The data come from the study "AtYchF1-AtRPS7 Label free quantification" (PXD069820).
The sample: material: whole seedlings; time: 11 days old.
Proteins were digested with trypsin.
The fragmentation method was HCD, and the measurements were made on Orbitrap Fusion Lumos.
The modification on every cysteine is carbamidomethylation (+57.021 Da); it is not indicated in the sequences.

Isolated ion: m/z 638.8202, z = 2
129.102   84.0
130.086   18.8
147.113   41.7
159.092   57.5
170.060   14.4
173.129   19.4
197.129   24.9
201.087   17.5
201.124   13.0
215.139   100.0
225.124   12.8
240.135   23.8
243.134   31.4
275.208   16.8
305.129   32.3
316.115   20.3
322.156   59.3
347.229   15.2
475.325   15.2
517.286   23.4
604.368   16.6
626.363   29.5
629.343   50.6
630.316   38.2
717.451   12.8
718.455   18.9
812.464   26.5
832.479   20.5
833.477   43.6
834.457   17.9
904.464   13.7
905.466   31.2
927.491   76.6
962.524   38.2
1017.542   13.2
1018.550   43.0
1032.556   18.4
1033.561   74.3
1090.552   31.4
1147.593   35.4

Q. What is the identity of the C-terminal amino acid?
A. K, that is, lysine.

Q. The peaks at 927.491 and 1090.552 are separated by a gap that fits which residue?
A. Here the gap is 163.061, a match for tyrosine (Y) with its residue mass of 163.063.

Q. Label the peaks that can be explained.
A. 129.102: y1-H2O | 130.086: y1-NH3 | 147.113: y1 | 159.092: immonium W | 201.124: y2-NH3 | 322.156: a2 | 626.363: y6 | 812.464: y8 | 927.491: y9 | 1090.552: y10

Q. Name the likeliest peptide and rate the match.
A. WYDSVASHLAK - confident

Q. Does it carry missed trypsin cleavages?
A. There are none.